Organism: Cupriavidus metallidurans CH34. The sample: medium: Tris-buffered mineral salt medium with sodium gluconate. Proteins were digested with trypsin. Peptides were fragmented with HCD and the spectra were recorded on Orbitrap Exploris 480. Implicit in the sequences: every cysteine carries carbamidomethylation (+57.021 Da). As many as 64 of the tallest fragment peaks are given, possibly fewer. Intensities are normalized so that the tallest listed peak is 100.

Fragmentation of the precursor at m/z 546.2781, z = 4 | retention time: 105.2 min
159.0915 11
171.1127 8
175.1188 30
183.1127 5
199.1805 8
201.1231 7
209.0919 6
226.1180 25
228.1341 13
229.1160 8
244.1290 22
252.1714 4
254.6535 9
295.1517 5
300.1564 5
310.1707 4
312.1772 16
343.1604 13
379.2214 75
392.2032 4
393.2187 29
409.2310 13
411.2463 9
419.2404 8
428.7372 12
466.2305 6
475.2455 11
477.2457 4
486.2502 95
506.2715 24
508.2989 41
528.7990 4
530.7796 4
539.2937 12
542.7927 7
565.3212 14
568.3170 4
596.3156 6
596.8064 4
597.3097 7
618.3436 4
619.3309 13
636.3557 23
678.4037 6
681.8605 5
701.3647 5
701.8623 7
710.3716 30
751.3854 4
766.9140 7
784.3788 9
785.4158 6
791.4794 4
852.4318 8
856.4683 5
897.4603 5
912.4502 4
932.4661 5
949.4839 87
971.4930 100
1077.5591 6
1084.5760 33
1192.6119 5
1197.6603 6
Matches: {"GERPGVM(ox)FADWELIGVPHR": "high"}
Modifications: oxidation on M7
Formula: C98H148N28O27S
Calculated mass: 2181.0789 Da
Precursor mass error: +2.0 ppm
Cleavages seen: 7 of 18
From protein: Proline--tRNA ligase (proS, Q1LIQ4)
Protein's organism: Cupriavidus metallidurans
Precursor neutral mass: 2181.083 Da
Order not fixed by the main ion series: G1-V6, M7-L13
Fragment ions: 159.0915 W immonium | 175.1188 y1 | 254.6535 y4^2 | 295.1517 y2-NH3 | 312.1772 y2 | 392.2032 y3-NH3 | 409.2310 y3 | 508.2989 y4 | 565.3212 y5 | 568.3170 a6 | 596.3156 b6 | 678.4037 y6 | 897.4603 b9-CH4SO